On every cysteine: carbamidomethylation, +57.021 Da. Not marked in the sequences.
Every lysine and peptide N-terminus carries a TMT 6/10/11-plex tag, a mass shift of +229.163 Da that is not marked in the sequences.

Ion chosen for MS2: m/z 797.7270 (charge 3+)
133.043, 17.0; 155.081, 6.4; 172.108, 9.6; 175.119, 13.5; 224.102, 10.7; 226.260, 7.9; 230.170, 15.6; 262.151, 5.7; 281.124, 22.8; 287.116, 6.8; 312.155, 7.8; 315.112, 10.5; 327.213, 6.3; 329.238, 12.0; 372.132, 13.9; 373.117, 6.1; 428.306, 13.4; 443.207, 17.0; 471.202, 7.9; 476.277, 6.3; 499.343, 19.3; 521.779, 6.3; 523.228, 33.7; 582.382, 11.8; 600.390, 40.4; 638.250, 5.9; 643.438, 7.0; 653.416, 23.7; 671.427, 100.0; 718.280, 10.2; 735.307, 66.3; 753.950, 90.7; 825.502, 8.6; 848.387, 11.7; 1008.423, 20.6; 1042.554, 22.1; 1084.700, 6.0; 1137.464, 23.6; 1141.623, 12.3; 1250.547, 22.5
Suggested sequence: VVATAPGCGVIECIPDCTSR - secure, 99%
Modifications: only the fixed ones
Elemental formula: C96[13C]4H168N27[15N]O33S3
Matched intensity: 73%
Backbone bonds with an ion: 16 of 19
Order not fixed by the main ion series: P6-G7, C8-G9, C17-T18
Marked peaks:
* 133.043 = imm. C(cam)
* 155.081 = PG internal
* 175.119 = y1
* 230.170 = whole tag
* 262.151 = y2
* 315.112 = PGC internal
* 329.238 = b1
* 372.132 = PGCG internal
* 373.117 = PDC internal
* 428.306 = b2
* 471.202 = PGCGV internal
* 499.343 = b3
* 523.228 = y4
* 582.382 = b4-H2O
* 600.390 = b4
* 638.250 = y5
* 653.416 = b5-H2O
* 671.427 = b5
* 718.280 = y6-NH3
* 735.307 = y6
* 825.502 = b7
* 848.387 = y7
* 1008.423 = y8
* 1042.554 = b9
* 1137.464 = y9
* 1141.623 = b10
* 1250.547 = y10

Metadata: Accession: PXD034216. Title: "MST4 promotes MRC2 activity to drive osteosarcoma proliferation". The sample was taken from Homo sapiens. Conditions of this sample: strain: SaOS-2; material: osteosarcoma cells; tmt mix: MST4 overexpression and empty vector control, three replicates each. enzyme=trypsin. Fragment spectra were generated by HCD and measured on Orbitrap Fusion.